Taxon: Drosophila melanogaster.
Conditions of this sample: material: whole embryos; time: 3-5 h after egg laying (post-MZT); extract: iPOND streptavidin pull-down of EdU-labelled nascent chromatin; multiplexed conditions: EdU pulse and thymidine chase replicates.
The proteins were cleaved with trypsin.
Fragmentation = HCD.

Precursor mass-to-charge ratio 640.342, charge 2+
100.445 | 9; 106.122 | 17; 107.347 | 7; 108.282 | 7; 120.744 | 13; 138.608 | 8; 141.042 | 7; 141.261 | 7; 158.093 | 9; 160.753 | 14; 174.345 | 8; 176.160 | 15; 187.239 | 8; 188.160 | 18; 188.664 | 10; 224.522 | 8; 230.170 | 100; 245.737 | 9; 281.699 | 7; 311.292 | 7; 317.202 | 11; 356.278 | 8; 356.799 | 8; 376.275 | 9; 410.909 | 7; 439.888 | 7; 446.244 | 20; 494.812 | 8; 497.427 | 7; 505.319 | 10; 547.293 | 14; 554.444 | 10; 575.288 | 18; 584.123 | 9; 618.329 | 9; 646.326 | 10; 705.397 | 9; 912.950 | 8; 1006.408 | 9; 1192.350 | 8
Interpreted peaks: 376.275 is y1 +K(+229.16), 505.319 is y2 +E, 705.397 is y4 +AE, 317.202 is b1 +(+229.16)-S, 446.244 is b2 +E, 575.288 is b3 +E, 646.326 is b4 +A, 547.293 is a3, 618.329 is a4, 230.170 is cleaved tag
Assignment: (+229.16)-SEEAEEK(+229.16)
Reliability: 99%
Monoisotopic mass: 1278.6709 Da | Matched intensity: 43% | Backbone bonds with an ion: 6 of 6